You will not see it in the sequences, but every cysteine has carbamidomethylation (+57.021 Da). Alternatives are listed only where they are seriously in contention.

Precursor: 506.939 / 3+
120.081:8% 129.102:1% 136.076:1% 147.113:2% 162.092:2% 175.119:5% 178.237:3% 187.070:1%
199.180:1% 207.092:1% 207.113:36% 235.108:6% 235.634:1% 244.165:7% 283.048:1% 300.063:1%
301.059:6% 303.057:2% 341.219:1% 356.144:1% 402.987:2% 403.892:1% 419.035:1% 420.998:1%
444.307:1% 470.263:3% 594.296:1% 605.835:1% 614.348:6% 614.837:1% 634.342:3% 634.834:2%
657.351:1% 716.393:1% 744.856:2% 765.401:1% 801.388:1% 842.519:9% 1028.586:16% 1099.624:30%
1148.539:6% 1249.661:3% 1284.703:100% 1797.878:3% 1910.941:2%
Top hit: SFGQAGEGLVELRR
Confidence: 99%
Other contenders: none found
Mods: none; Calculated mass: 1517.7950 Da; Cleavages seen: 8 of 13; Measured neutral mass: 1517.795 Da; Stretches of unproven order: G6-E7, G8-E11, L12-R13
Assignments: 175.119 y_1 | 444.307 y_3 | 842.519 y_7 | 1028.586 y_9 | 1099.624 y_10 | 614.348 y_11^2+ | 1284.703 y_12 | 716.393 y_13^2+ | 235.108 b_2 | 605.835 y_11-17^2+ | 634.342 y_12-17^2+ | 207.113 a_2 | 187.070 int GE | 120.081 F immonium

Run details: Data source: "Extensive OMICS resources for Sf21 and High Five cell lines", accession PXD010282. Species in the dataset: Spodoptera frugiperda and Trichoplusia ni. Sample conditions: strain: High Five; material: cells; extract: tryptic peptides, high pH reversed-phase prefractionated; method: MaxQuant Andromeda peak list, HCD FTMS. The digestion used trypsin. Processing: isotope clusters collapsed and converted to charge 1; other peaks left as measured.